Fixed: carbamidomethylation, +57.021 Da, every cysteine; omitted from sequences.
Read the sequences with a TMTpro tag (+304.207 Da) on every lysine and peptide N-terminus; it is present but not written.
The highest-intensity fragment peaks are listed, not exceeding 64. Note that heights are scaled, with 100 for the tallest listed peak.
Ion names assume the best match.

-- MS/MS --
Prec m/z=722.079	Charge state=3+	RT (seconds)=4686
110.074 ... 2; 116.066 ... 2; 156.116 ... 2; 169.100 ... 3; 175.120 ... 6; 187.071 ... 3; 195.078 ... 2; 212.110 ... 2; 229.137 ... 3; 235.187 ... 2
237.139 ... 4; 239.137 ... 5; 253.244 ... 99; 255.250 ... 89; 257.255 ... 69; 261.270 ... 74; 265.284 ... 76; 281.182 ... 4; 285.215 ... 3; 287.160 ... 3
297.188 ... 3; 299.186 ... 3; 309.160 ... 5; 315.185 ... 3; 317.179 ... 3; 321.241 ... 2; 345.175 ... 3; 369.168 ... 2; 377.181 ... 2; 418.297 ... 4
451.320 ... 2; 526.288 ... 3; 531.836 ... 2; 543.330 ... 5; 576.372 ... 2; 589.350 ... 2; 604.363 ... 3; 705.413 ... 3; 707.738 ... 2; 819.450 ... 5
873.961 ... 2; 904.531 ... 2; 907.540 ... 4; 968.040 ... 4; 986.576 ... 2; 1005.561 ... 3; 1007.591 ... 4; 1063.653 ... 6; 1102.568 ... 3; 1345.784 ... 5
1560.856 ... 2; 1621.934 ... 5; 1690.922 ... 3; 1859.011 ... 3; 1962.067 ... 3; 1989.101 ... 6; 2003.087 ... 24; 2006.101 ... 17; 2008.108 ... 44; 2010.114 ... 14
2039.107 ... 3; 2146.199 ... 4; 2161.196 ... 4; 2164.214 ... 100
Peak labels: y1 175.120 | y5 543.330 | y7++ 531.836 | y8++ 589.350 | y10 1345.784 | y12 1560.856 | y14++ 873.961 | b1 418.297 | b3 604.363 | b4 705.413 | b5 819.450 | b8 1102.568 | b10 1621.934 | y5-NH3 526.288 | b13-H2O 1859.011 | a3 576.372
Plausible peptides:
1) LGETNPADSKPGTIR	85%
Mods: only the fixed ones
Formula: C81[13C]14H160N22[15N]4O30
Monoisotopic mass: 2163.2145 Da
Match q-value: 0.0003
Termini: one end was not made by the enzyme

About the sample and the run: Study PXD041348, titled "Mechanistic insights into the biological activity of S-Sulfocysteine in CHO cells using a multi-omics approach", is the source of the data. The biological material was derived from Cricetulus griseus. The sample: run type: fraction series; strain: CHO-K1 GS; material: cells; extract: tryptic peptides, high pH reversed-phase fraction; fraction: fraction 3. The proteins were cleaved with trypsin. MS instrument: timsTOF Pro.